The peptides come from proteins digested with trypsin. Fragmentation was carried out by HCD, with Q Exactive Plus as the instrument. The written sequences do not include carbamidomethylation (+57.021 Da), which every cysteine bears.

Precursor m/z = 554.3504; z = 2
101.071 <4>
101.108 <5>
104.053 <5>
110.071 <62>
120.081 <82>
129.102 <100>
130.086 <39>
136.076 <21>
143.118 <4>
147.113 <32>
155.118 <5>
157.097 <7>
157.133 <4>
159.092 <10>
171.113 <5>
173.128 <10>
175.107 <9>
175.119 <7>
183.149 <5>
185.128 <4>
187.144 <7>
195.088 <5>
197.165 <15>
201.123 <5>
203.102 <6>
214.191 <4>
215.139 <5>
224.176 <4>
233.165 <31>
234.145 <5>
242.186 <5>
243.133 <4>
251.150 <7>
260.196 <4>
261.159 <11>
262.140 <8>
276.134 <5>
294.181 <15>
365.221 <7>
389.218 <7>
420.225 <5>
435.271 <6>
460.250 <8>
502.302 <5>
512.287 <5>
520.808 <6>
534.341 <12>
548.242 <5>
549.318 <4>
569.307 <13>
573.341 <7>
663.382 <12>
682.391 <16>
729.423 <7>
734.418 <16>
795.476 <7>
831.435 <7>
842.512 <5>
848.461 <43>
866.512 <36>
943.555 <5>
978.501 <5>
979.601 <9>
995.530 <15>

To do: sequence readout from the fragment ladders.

Neutral mass 1106.686 Da (precursor m/z 554.3504, 2+).

y ladder from the C-terminus, baseline water + proton = 19.018:
y1 147.113: +128.095 = K
y2 294.181: +147.068 = F
y3 365.221: +71.040 = A
y4 512.287: +147.066 = F
y5 569.307: +57.020 = G
y6 682.391: +113.084 = L/I
y7 795.476: +113.085 = L/I
y8 866.512: +71.036 = A
y9 979.601: +113.089 = L/I
The whole peptide (MH+) lies 128.09 above the last y ion, matching K

The assignment is KIAILGFAFK, and calculation gives its mass as 1106.685 Da. Telling L from I takes more than these masses.

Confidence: 0.99
Annotated peaks: 101.108 -> a1, 120.081 -> F immonium, 129.102 -> y1-H2O, 130.086 -> y1-NH3, 147.113 -> y1, 214.191 -> a2, 224.176 -> b2-H2O, 242.186 -> b2, 276.134 -> int GFA, 294.181 -> y2, 365.221 -> y3, 389.218 -> int LGFA, 512.287 -> y4, 569.307 -> y5, 682.391 -> y6, 795.476 -> y7, 866.512 -> y8, 979.601 -> y9